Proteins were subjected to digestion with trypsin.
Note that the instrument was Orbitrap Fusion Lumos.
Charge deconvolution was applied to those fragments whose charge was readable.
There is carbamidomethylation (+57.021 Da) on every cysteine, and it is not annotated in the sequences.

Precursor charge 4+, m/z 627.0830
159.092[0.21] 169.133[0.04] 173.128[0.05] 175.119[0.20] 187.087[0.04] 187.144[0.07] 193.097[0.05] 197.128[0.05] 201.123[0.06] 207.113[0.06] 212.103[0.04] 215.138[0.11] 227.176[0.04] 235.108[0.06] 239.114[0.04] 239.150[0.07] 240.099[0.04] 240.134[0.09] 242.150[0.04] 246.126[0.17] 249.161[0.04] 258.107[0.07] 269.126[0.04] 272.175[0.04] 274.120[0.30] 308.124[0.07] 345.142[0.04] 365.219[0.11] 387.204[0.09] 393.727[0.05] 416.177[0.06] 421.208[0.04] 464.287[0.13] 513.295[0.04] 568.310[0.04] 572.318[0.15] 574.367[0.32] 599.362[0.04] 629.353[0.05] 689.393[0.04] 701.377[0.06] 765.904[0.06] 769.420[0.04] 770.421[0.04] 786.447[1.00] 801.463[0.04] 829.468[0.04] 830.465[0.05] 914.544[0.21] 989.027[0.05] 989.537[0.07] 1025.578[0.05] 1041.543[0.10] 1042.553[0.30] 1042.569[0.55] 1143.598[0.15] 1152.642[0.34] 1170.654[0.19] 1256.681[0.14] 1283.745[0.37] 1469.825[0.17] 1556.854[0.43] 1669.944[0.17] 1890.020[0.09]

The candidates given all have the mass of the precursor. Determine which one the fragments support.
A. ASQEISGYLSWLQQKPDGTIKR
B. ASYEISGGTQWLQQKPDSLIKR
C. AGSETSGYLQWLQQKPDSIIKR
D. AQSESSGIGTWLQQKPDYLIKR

A, namely ASQEISGYLSWLQQKPDGTIKR.

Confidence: confident
What each peak is:
m/z 159.09: immonium W
m/z 173.13: internal IS-CO
m/z 175.12: y1
m/z 187.14: internal TI-CO
m/z 197.13: internal TI-H2O
m/z 201.12: internal IS
m/z 215.14: internal TI
m/z 240.10: internal QE-H2O
m/z 242.15: internal LQ
m/z 246.13: internal SW-CO
m/z 258.11: internal QE
m/z 269.13: b3-H2O
m/z 274.12: internal SW
m/z 308.12: internal SGY
m/z 345.14: internal SQE
m/z 387.20: internal LSW
m/z 393.73: y7^2
m/z 416.18: b4
m/z 421.21: internal ISGY
m/z 513.30: y9-NH3^2
m/z 574.37: y5
m/z 689.39: y6
m/z 769.42: y7-NH3
m/z 770.42: y13-NH3^2
m/z 786.45: y7
m/z 914.54: y8
m/z 989.03: y17^2
m/z 989.54: y17^2 13C
m/z 1025.58: y9-NH3
m/z 1152.64: y10-H2O
m/z 1170.65: y10
m/z 1283.75: y11
m/z 1469.83: y12
m/z 1556.85: y13
m/z 1669.94: y14
m/z 1890.02: y16